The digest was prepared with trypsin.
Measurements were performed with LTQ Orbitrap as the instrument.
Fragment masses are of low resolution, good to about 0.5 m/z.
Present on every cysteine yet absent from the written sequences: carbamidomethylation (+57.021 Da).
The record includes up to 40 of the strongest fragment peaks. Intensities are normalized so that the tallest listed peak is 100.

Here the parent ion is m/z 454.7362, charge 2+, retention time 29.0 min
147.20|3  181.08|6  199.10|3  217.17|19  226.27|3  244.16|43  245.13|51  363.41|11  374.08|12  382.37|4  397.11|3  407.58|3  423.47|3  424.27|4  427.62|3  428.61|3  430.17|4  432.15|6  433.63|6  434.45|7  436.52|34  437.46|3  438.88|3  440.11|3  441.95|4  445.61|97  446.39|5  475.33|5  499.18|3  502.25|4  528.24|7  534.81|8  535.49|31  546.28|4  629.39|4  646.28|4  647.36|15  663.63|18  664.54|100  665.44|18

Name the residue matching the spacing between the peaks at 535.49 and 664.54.
The residue mass of glutamate (E) is 129.04, which matches the gap of 129.05.

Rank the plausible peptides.
DEETALPK(+6), probability 0.99

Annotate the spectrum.
217.17 → a2
245.13 → b2
363.41 → y3
374.08 → b3
434.45 → y4
445.61 → p-18^2+
475.33 → b4
528.24 → b5-18
535.49 → y5
546.28 → b5
664.54 → y6
665.44 → y6 isotope

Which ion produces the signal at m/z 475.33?
What appears at m/z 475.33 is b4, namely the first 4 residues (DEET), charge 1+.

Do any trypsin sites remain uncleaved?
None were missed.

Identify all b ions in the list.
b2, b3, b4 and b5.